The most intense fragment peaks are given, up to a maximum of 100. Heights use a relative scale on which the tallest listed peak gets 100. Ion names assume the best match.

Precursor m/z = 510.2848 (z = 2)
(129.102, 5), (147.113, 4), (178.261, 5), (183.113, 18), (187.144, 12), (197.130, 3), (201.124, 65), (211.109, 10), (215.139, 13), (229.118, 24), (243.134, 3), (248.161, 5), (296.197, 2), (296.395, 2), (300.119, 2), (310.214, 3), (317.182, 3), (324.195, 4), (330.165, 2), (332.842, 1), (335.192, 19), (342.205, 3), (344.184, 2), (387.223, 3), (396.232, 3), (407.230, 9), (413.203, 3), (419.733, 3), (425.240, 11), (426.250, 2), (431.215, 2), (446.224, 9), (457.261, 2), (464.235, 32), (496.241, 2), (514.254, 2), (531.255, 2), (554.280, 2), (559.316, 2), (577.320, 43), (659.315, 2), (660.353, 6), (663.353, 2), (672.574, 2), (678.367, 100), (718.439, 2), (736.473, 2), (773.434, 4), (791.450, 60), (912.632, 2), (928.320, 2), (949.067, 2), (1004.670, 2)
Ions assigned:
129.102	y1-H2O
147.113	y1
187.144	IT-CO internal
197.130	IT-H2O internal
201.124	a2
211.109	b2-H2O
215.139	IT internal
229.118	b2
243.134	IE internal
248.161	y2
317.182	y3-H2O
324.195	b3-H2O
330.165	IES internal
335.192	y3
342.205	b3
344.184	TIE internal
387.223	y7-H2O(2+)
396.232	y7(2+)
425.240	b4-H2O
431.215	TIES internal
446.224	y4-H2O
464.235	y4
577.320	y5
660.353	y6-H2O
678.367	y6
773.434	y7-H2O
791.450	y7
Sequence: EVITIESTK
Conf.: almost certain
Alternative assignments: none
PTMs: none
Precursor error: +0.4 ppm
Intensity explained: 85%
Bonds covered: 7 of 8
Protein: Gamma-parvin (PARVG, Q9HBI0)
Protein's organism: Homo sapiens
Precursor neutral mass: 1018.555 Da
Residues the ladder does not order: E1-V2

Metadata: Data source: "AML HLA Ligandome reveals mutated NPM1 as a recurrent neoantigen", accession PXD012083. The biological source of the sample is Homo sapiens. Conditions of this sample: clinical group: acute myeloid leukemia; extract: HLA-bound peptides (immunoprecipitation). Note that the peptides were measured with no protease digestion. Fragmented by HCD.